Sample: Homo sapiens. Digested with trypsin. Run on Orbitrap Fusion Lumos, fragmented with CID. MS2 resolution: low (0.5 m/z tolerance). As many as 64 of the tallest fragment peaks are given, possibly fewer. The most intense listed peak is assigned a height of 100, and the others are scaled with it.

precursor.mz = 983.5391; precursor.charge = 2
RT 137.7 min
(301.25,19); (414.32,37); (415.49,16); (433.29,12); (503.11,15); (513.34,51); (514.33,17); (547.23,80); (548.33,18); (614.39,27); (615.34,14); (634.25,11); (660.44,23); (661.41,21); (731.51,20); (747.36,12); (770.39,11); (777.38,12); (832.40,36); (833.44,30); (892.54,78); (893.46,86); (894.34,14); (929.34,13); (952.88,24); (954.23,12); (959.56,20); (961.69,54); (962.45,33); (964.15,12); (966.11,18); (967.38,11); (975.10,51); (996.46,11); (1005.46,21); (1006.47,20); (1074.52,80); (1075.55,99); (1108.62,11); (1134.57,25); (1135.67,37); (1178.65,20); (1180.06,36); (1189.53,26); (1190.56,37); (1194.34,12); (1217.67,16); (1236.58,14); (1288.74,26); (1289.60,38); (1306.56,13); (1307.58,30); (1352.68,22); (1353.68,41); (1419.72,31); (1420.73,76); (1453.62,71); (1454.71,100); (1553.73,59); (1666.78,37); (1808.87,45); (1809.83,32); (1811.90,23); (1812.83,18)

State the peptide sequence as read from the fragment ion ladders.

The precursor is at m/z 983.5391, its charge is 2+, and its neutral mass is 1965.064 Da.

With water plus a proton (19.018) as the starting point, the y ladder from the C-terminus reads:
y 547.23: +528.21 = unidentified residues
y 660.44: +113.21 = L/I
y 731.51: +71.07 = A
y 832.40: +100.89 = T
y 1074.52: +242.12 = a gap consistent with E + L/I, or N + Q
y 1189.53: +115.01 = D
y 1352.68: +163.15 = Y
y 1453.62: +100.94 = T
From the last y ion up to MH+: 512.45 = a gap consistent with P + W, after taking off the terminal +229.16

In the b series, reading runs from the N-terminus and begins at a proton (1.007):
b1 301.25: +300.24 = A with the terminal +229.16
b2 414.32: +113.07 = L/I
b3 513.34: +99.02 = V
b4 614.39: +101.05 = T
b5 777.38: +162.99 = Y
b6 892.54: +115.16 = D
b7 1005.46: +112.92 = L/I
b8 1134.57: +129.11 = E
b10 1306.56: +171.99 = a gap consistent with A + T, or D + G
b11 1419.72: +113.16 = L/I
Between the last b ion and the whole peptide (MH+ - H2O): 528.34 = unidentified residues

Combined: (tmt)-ALVTYDLETAL<528.21>. These steps give only the mass of each gap. Any L could be I.

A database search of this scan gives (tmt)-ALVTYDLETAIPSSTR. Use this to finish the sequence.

Gap 528.21 -> PSSTR (528.266)
The peptide's calculated mass is 1965.062 Da.

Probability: 99%
Fragment matches:
301.25 b1
414.32 b2
513.34 b3
514.33 b3 M+1
547.23 y5
548.33 y5 M+1
614.39 b4
615.34 b4 M+1
660.44 y6
731.51 y7
777.38 b5
832.40 y8
892.54 b6
1005.46 b7
1074.52 y10
1134.57 b8
1189.53 y11
1217.67 b9-H2O
1288.74 b10-H2O
1306.56 b10
1352.68 y12
1419.72 b11
1453.62 y13